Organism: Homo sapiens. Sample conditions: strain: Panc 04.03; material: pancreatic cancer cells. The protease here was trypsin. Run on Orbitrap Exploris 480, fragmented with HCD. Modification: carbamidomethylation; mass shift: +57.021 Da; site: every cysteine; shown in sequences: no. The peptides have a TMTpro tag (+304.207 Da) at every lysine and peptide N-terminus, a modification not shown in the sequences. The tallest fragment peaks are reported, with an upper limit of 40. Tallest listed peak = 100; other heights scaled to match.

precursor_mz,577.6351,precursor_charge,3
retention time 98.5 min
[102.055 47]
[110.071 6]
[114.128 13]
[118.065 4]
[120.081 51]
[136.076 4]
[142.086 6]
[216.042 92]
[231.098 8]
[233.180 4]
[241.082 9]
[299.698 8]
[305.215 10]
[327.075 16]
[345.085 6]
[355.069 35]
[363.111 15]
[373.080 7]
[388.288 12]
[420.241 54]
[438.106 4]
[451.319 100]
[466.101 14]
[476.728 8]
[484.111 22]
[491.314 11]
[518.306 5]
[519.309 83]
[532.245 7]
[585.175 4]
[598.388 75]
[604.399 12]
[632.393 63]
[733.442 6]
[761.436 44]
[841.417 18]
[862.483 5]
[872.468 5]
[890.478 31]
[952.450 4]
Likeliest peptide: DVIEEY(+79.97)FK
Match confidence: confident
Mods: phosphorylation on Y6
Elemental formula: C65[13C]14H122N11[15N]4O25P
Theoretical neutral mass: 1729.8825 Da
Cleavages seen: 7 of 7
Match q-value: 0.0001
Precursor neutral mass: 1729.883 Da
Order not shown by the fragments: none
Annotated peaks:
102.055: Imm-E
120.081: Imm-F
136.076: Imm-Y
216.042: Imm-Y(ph)
299.698: y2^2
305.215: intact tag
345.085: internal EY(+79.97)-28
355.069: internal EY(+79.97)-18
373.080: internal EY(+79.97)
420.241: b1
451.319: y1
476.728: y4-18^2
491.314: a2
519.309: b2
598.388: y2
604.399: a3
632.393: b3
733.442: a4
761.436: b4
841.417: y3
862.483: a5
872.468: b5-18
890.478: b5
952.450: y4-18